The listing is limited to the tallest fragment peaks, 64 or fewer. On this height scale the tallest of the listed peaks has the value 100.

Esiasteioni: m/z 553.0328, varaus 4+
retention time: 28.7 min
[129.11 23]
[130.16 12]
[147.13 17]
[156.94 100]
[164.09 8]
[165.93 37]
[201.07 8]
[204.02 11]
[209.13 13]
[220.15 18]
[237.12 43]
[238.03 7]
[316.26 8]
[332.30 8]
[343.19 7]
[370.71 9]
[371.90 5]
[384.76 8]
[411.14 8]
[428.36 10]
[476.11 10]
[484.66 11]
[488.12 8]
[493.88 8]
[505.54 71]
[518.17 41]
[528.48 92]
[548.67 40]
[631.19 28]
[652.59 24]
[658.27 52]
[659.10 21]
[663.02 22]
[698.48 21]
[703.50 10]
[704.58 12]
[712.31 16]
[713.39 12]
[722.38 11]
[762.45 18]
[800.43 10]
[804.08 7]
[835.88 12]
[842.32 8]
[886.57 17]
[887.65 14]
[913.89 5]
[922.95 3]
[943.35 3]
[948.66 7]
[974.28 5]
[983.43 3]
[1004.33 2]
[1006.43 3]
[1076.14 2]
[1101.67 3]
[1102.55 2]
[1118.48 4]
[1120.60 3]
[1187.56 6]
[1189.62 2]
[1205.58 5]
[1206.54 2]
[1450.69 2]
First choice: VHSNTFQDRLGVSHLGEQGK
ID confidence: confident, 99%
PTMs: none | Error: -0.7 ppm | Cleavages seen: 13 of 19 | Protein match: Elongin-A (Eloa, Q8CB77) | Protein positions: 212-231 | Organism: Mus musculus | Measured neutral mass: 2208.102 Da
Marked peaks:
147.13 → y1
204.02 → y2
332.30 → y3
518.17 → y5
631.19 → y6
316.26 → y6^2
384.76 → y7^2
428.36 → y8^2
698.48 → y13^2
762.45 → y14^2
835.88 → y15^2
886.57 → y16^2
943.35 → y17^2
237.12 → b2
129.11 → y1-H2O
712.31 → b13-H2O^2
209.13 → a2
658.27 → y18^3 or a6
548.67 → precursor-H2O^4

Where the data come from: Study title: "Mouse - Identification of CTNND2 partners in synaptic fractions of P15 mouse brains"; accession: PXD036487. Sample organism: Mus musculus. Recorded for this sample: strain: Swiss; material: brain synaptic membrane fraction; time: postnatal day 15. Digestion enzyme: trypsin. MS2 spectra: HCD, acquired on Orbitrap Fusion. MS2 resolution: low (0.5 m/z tolerance).